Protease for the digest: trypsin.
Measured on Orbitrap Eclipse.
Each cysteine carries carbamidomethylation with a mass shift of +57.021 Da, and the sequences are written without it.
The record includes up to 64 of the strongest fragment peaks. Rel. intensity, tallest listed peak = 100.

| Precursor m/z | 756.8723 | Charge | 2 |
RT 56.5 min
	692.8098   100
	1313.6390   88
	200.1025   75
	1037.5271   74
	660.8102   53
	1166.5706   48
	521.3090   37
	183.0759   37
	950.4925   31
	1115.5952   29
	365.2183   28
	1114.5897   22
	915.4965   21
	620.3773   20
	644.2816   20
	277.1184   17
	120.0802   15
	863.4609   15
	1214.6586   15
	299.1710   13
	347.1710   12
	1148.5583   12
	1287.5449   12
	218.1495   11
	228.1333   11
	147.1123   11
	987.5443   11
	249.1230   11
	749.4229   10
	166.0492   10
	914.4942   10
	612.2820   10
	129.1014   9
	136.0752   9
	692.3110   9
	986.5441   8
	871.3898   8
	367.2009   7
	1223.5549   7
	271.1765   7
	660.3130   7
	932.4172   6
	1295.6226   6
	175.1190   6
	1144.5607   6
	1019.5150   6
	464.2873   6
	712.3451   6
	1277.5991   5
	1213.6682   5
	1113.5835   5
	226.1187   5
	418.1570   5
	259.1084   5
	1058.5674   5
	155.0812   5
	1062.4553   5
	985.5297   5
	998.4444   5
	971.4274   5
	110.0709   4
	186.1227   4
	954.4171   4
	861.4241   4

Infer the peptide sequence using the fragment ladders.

Precursor record: m/z 756.8723 | charge 2+ | neutral mass 1511.730 Da.

y ladder from the C-terminus, baseline water + proton = 19.018:
y1 147.1123: +128.0945 = K
y2 218.1495: +71.0372 = A
y3 365.2183: +147.0688 = F
y4 464.2873: +99.0690 = V
y5 521.3090: +57.0217 = G
y6 620.3773: +99.0683 = V
y7 749.4229: +129.0456 = E
y8 863.4609: +114.0380 = N
y9 950.4925: +87.0316 = S
y10 1037.5271: +87.0346 = S
y11 1166.5706: +129.0435 = E
y12 1313.6390: +147.0684 = F
The last y ion falls 199.10 short of MH+, which corresponds to a mass that would fit A + Q

b ladder as read from the N-terminus, with a proton (1.007) as the base:
b2 200.1025: +199.0952 = a mass that would fit A + Q
b3 347.1710: +147.0685 = F

From these steps alone: [199.0952]FESSNEVGVFAK.

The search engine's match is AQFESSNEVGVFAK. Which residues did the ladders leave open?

199.0952: AQ, 199.096 by calculation
Total: 1511.726 Da calculated, 1511.730 Da from the precursor.

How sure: firm
Identified fragments: immonium F at 120.0802, y1-H2O at 129.1014, y1 at 147.1123, b2-NH3 at 183.0759, b2 at 200.1025, y2 at 218.1495, internal FE-CO at 249.1230, internal FE-H2O at 259.1084, internal FE at 277.1184, b3 at 347.1710, y3 at 365.2183, internal ESSN at 418.1570, y4 at 464.2873, y5 at 521.3090, y6 at 620.3773, y13-H2O++ at 712.3451, y7 at 749.4229, y8 at 863.4609, y9 at 950.4925, y10-H2O at 1019.5150, y10 at 1037.5271, y11-H2O at 1148.5583, y11 at 1166.5706, y12-H2O at 1295.6226, y12 at 1313.6390